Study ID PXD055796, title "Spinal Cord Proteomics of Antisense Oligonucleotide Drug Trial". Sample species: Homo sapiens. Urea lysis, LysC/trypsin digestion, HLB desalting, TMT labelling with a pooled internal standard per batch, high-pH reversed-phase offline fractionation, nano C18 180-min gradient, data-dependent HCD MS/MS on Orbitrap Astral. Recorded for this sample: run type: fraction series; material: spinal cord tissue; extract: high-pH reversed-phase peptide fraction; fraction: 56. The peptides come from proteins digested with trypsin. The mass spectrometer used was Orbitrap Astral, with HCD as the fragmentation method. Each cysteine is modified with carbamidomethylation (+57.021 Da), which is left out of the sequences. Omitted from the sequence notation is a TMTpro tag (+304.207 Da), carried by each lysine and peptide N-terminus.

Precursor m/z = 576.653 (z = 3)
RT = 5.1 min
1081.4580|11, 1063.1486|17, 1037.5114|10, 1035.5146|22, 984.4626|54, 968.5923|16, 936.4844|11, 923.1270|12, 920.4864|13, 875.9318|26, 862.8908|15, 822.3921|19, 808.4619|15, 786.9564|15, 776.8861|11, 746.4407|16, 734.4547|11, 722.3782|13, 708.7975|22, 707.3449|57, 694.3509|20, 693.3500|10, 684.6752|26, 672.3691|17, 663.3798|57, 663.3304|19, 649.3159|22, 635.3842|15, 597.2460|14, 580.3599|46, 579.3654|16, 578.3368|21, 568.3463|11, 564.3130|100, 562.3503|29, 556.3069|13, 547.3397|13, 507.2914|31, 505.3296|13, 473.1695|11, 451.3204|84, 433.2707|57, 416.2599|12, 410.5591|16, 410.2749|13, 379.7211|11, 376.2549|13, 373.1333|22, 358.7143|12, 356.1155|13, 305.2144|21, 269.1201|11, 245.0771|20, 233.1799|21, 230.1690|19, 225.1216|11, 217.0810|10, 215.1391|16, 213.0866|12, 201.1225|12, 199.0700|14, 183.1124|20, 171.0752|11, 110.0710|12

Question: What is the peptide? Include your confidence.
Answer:
1. QMVQEDLEK - 99%

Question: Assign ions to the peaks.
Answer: 305.2144 = tag ion; 373.1333 = internal-QED; 433.2707 = b1; 451.3204 = y1; 562.3503 = y2-H2O; 564.3130 = b2; 580.3599 = y2; 635.3842 = a3; 663.3798 = b3; 808.4619 = y4; 920.4864 = b5; 1035.5146 = b6